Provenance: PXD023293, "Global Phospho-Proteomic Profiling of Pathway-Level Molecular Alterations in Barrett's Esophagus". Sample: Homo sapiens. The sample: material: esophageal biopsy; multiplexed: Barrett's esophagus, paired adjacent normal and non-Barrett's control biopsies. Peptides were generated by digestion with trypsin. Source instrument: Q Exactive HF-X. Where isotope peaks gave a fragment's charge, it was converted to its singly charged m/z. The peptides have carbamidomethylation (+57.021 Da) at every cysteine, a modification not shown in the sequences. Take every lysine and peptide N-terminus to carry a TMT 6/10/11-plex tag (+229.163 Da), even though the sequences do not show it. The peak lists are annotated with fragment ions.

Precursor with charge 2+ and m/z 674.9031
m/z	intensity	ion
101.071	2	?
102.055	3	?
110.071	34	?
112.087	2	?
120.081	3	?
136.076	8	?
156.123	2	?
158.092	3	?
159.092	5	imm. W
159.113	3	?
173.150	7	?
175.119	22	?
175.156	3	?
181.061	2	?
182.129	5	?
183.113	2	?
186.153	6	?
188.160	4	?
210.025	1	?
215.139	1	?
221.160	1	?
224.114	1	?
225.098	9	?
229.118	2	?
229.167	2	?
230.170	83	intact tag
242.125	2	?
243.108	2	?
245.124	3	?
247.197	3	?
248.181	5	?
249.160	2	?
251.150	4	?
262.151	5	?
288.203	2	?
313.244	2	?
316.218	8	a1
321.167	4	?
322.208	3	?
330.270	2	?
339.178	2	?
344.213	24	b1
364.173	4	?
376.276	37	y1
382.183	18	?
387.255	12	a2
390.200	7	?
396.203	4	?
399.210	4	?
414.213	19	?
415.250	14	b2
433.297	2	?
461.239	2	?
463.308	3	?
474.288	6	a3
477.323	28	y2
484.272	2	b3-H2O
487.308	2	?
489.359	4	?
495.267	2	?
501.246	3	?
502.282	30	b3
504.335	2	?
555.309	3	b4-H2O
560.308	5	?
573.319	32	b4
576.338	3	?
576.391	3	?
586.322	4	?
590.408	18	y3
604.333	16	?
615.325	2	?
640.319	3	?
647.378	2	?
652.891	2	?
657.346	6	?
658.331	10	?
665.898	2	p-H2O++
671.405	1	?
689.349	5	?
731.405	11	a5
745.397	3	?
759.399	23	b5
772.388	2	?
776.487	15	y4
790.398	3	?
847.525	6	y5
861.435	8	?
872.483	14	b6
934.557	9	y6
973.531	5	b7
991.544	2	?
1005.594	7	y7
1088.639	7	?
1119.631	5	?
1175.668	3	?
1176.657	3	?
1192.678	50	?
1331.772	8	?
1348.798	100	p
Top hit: NASAWLTK
Confidence: 0.99
Theoretical neutral mass: 1347.7916 Da; Precursor mass error: +0.0 ppm; Cleavages seen: 7 of 7; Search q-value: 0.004; Source protein: Myosin-11 (MYH11, P35749); Residues: 587-594; Peptide ends: one end was not made by the enzyme; Stretches of unproven order: none